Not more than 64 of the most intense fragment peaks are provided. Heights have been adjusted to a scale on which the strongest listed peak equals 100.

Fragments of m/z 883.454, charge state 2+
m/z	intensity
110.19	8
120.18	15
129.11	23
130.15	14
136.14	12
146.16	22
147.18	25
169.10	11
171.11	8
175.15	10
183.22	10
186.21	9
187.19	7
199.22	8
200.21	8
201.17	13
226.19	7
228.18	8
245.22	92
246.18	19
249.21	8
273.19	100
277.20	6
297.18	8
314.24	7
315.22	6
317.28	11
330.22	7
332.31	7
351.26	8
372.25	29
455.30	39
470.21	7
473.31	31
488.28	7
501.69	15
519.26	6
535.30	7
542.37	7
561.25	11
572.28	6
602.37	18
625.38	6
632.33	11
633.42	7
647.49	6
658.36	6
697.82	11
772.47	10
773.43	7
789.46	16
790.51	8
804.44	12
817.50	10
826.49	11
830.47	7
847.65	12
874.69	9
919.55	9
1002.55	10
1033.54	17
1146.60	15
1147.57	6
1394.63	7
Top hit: [+26.0157]-VFVTFLNDKDEDAVK
Probability correct: 0.90
Other candidates: nothing close
Modifications: an acetaldehyde adduct on the N-terminus; Measured neutral mass: 1764.893 Da; Stretches of unproven order: V1-F2, K9-D10, E11-D12
Peaks accounted for: F immonium at 120.18, y1-H2O at 129.11, y1 at 147.18, y2-H2O at 228.18, a2 at 245.22, y2 at 246.18, b2 at 273.19, y3 at 317.28, b3 at 372.25, b4-H2O at 455.30, b4 at 473.31, y5 at 561.25, b5-H2O at 602.37, y11++ at 647.49, y6-H2O at 658.36, y12++ at 697.82, y7 at 804.44, b7-NH3 at 830.47, b7 at 847.65, precursor-H2O++ at 874.69, y8 at 919.55, y9 at 1033.54, y10 at 1146.60, y10 13C at 1147.57, y12 at 1394.63

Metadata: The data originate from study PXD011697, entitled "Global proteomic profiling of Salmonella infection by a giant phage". Recorded for this sample: organism: Salmonella enterica serovar Typhimurium; material: cells; medium: M9CA medium with glucose. The protease used was trypsin. Mass spectrometer used: Orbitrap Fusion Lumos. Fragments were measured at unit resolution, so match them within 0.5 m/z.